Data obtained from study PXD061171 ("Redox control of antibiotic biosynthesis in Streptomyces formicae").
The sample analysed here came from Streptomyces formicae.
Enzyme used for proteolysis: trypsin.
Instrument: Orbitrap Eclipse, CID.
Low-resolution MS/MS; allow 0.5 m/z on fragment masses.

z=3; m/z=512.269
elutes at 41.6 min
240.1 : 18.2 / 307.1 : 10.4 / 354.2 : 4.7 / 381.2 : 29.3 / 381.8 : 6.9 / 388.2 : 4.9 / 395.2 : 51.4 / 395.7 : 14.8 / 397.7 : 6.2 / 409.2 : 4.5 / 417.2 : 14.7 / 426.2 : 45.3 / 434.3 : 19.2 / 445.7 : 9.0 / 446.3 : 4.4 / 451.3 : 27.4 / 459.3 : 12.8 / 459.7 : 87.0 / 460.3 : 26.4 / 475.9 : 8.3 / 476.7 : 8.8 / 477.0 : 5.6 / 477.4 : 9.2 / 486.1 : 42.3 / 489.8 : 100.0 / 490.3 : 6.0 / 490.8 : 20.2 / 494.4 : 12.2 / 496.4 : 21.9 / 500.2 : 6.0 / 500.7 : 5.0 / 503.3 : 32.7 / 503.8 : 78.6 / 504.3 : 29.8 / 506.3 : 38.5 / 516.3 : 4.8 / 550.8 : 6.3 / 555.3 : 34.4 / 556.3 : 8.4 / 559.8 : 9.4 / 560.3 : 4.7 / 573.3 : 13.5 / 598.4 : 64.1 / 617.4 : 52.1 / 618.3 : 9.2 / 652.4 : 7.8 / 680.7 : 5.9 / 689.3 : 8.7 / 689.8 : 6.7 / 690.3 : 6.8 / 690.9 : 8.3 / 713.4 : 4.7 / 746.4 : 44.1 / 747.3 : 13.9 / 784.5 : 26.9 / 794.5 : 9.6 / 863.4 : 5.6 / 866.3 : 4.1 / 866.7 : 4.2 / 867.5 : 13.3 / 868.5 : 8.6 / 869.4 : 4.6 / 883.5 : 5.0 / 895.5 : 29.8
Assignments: 417.2 y4, 617.4 y6 +LS, 746.4 y7 +E, 883.5 y8 +H, 555.3 b2 +(+304.21)-SY, 652.4 b3 +P, 395.2 b4++ +H, 459.7 b5++ +E, 516.3 b6++ +L, 559.8 b7++ +S, 550.8 b7-H2O++, 506.3 precursor-H2O+++, 556.3 b2 isotope, 618.3 y6 isotope, 747.3 y7 isotope
First choice: (+304.21)-SYPHELSGGQR (prob. 0.99)
Mods: a TMTpro tag on the N-terminus | Matched intensity: 31% | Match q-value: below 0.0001 | Protein: Oligopeptide transport system permease protein OppB (KY5_2636, A0A291Q8A5) | Location: 482-492 | Precursor neutral mass: 1533.785 Da